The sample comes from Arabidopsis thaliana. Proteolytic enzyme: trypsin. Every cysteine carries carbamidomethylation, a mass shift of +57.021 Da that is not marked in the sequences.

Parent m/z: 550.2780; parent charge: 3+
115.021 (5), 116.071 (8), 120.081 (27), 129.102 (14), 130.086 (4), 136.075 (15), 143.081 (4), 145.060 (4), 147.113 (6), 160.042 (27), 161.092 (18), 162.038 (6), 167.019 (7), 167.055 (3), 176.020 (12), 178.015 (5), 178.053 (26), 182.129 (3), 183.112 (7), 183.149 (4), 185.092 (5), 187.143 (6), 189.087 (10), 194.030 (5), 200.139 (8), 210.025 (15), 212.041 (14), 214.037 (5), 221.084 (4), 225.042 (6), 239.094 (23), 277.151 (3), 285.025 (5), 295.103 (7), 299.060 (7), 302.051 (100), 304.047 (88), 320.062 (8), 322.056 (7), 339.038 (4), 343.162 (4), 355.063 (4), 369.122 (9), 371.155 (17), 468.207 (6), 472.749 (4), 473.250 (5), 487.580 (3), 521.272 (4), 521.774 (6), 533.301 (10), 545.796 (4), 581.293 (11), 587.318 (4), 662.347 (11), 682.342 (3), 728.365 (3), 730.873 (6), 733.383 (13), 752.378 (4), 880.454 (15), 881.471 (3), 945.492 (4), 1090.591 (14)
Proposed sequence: TSPSGEPIFAEGSNKK
Confidence in the match: secure
Formula: C71H113N19O26
Calculated mass: 1647.8104 Da
Bond coverage: 8 of 15
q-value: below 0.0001
Precursor neutral mass: 1647.812 Da
Order not fixed by the main ion series: T1-S2, S4-E6, P7-I8, G12-K15
What each peak is:
- imm(F), 120.081
- a(2)+, 161.092
- y(8)+, 880.454
- y(10)+, 1090.591
- y(1)-H2O+, 129.102
- y(7)+, 733.383
- y(6)+, 662.347
- b(2)+, 189.087
- y(5)+, 533.301
- y(14)++, 730.873
- y(1)+, 147.113
- y(10)++, 545.796
- y(1)-NH3+, 130.086
- y(13)++, 682.342